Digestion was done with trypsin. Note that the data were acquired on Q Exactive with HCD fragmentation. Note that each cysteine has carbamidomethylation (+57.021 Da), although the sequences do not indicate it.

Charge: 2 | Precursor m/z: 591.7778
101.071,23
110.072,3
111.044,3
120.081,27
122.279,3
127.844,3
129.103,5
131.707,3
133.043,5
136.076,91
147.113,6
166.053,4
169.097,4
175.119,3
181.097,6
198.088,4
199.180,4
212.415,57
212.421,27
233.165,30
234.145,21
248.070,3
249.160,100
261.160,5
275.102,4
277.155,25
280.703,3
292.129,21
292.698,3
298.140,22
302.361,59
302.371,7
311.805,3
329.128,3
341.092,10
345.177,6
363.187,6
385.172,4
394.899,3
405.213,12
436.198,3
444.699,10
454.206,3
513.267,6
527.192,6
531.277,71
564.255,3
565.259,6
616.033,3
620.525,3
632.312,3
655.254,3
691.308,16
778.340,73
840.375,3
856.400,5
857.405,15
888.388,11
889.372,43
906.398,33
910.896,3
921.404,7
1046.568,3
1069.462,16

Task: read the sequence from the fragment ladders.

Given a precursor m/z of 591.7778 and a charge of 2+, the neutral mass equals 1181.541 Da.

Stepping through the y ions from the C-terminus, beginning from water plus a proton (19.018):
y1 147.113: +128.095 = K
y2 234.145: +87.032 = S
y3 363.187: +129.042 = E
y5 531.277: +168.090 = a gap (could be A + P, in either order)
y6 691.308: +160.031 = C(+57.02)
y7 778.340: +87.032 = S
y8 906.398: +128.058 = Q
y9 1069.462: +163.064 = Y
From the final y ion to the whole peptide (MH+): 113.09 = L/I

b fragments, read from the N-terminus, starting with one proton (1.007):
b2 277.155: +276.148 = a gap (could be L/I + Y, in either order)
b3 405.213: +128.058 = Q

From these steps alone: LYQSC(168.090 Da)ESK. I and L are not distinguished.

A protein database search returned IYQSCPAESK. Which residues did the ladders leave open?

Gap 168.090 -> PA (168.090)
The peptide's calculated mass is 1181.539 Da.

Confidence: very high
Identified fragments: 147.113 [y1 +K] | 234.145 [y2 +S] | 363.187 [y3 +E] | 531.277 [y5 +PA] | 691.308 [y6 +C] | 778.340 [y7 +S] | 906.398 [y8 +Q] | 1069.462 [y9 +Y] | 277.155 [b2 +IY] | 405.213 [b3 +Q] | 129.103 [y1-H2O] | 345.177 [y3-H2O] | 513.267 [y5-H2O] | 888.388 [y8-H2O] | 889.372 [y8-NH3] | 444.699 [y8-H2O++] | 249.160 [a2] | 169.097 [PA internal] | 248.070 [SC internal] | 292.129 [YQ internal] | 298.140 [PAE internal] | 329.128 [CPA internal] | 385.172 [PAES internal] | 101.071 [Q immonium] | 133.043 [C(cam) immonium] | 136.076 [Y immonium]